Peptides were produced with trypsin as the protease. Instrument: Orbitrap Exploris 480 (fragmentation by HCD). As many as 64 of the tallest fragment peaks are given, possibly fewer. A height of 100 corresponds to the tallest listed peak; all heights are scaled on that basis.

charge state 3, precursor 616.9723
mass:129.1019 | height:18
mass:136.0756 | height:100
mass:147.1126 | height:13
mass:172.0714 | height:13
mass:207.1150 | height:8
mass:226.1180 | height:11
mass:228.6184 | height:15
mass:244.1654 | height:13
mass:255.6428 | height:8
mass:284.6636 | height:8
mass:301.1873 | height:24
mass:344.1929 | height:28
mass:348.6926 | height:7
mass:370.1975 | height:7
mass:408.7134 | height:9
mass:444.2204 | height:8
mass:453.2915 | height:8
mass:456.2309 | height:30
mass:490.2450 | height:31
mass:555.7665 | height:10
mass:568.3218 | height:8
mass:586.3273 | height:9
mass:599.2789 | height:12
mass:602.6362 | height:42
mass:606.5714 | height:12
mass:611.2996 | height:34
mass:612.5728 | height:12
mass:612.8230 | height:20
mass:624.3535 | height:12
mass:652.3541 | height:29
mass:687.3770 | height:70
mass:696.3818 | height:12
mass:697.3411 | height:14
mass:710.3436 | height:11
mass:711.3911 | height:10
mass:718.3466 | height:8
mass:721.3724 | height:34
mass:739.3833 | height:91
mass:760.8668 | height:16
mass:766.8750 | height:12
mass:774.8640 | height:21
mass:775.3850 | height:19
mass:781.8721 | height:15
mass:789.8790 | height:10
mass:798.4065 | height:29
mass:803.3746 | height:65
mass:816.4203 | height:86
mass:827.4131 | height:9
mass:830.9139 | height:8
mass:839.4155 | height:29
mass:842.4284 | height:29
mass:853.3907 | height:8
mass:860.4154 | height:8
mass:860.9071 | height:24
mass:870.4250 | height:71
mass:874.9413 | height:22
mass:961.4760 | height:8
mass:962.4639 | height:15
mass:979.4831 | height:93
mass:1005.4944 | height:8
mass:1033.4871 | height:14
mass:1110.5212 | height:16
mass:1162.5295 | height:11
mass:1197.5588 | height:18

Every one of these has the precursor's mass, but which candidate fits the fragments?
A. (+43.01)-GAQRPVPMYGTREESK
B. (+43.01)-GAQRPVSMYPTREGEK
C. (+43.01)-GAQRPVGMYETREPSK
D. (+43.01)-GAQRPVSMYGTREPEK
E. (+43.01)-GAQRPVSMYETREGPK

E. Matching b and y ions: 11 for A, 21 for B, 11 for C, 21 for D and 30 for E.

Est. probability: 85%
Peaks accounted for:
y1-H2O+	129.1019
immonium Y	136.0756
y1+	147.1126
b2+	172.0714
b4++	228.6184
y2+	244.1654
y5-H2O++	284.6636
y3+	301.1873
y6++	344.1929
b7++	370.1975
y7++	408.7134
int. TREG	444.2204
b4+	456.2309
y8++	490.2450
y9++	555.7665
y5-H2O+	568.3218
y5+	586.3273
y10++	599.2789
prec-NH3+++	611.2996
a6+	624.3535
b6+	652.3541
y6+	687.3770
y12++	697.3411
b12++	710.3436
a7+	711.3911
b7-H2O+	721.3724
b7+	739.3833
y13-NH3++	766.8750
b13++	774.8640
y13++	775.3850
y7-H2O+	798.4065
b14++	803.3746
y7+	816.4203
y14-NH3++	830.9139
y14++	839.4155
a8+	842.4284
b8-NH3+	853.3907
b8+	870.4250
y15++	874.9413
y8-H2O+	961.4760
y8-NH3+	962.4639
y8+	979.4831
a9+	1005.4944
b9+	1033.4871
y9+	1110.5212
b10+	1162.5295
y10+	1197.5588